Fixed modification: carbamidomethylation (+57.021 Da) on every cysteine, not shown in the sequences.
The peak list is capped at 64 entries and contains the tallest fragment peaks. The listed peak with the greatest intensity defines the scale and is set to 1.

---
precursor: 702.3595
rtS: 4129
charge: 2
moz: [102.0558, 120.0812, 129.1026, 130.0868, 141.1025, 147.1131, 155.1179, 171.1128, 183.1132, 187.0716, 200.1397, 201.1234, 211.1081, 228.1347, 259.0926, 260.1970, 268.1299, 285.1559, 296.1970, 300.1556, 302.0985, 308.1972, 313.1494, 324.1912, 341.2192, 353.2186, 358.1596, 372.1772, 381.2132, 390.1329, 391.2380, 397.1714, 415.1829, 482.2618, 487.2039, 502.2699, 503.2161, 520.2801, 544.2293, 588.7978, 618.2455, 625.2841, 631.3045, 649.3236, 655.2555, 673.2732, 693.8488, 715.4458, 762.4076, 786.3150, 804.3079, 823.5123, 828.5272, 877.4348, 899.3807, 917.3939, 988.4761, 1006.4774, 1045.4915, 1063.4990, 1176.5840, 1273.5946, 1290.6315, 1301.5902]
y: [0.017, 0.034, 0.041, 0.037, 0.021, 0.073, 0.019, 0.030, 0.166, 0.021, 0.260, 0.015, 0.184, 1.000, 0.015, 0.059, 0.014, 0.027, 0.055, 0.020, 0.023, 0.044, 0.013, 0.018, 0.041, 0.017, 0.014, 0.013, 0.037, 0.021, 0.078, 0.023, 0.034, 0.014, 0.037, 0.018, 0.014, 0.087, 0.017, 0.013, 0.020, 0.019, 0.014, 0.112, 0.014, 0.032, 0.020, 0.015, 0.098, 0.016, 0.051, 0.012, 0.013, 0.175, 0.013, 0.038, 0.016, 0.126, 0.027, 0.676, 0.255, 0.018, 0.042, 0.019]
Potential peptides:
  LNIGEDIEEMLK | 99%
Molecular formula: C60H102N14O22S
Calculated mass: 1402.7014 Da
From protein: Bacterioferritin (GPY51_20890, A0A6L9JWA3)
Measured neutral mass: 1402.704 Da
Order not shown by the fragments: none
Marked peaks:
  102.0558 imm(E)
  129.1026 y1-H2O
  130.0868 y1-NH3
  147.1131 y1
  171.1128 internal-IG
  187.0716 internal-GE
  200.1397 a2
  211.1081 b2-NH3
  228.1347 b2
  259.0926 internal-EE
  260.1970 y2
  285.1559 internal-NIG
  300.1556 internal-IGE
  302.0985 internal-GED
  324.1912 b3-NH3
  341.2192 b3
  358.1596 internal-EDI
  372.1772 internal-IEE
  381.2132 b4-NH3
  390.1329 internal-EEM
  391.2380 y3
  415.1829 internal-IGED
  487.2039 internal-EDIE
  502.2699 y4-H2O
  503.2161 internal-IEEM
  520.2801 y4
  588.7978 y10(2+)
  625.2841 b6-NH3
  649.3236 y5
  693.8488 prec-NH3(2+)
  762.4076 y6
  877.4348 y7
  988.4761 y8-H2O
  1006.4774 y8
  1045.4915 y9-H2O
  1063.4990 y9
  1176.5840 y10
  1273.5946 y11-NH3
  1290.6315 y11

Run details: The sample was sourced from Photorhabdus laumondii. The proteins underwent trypsin digestion. The instrument was Q Exactive.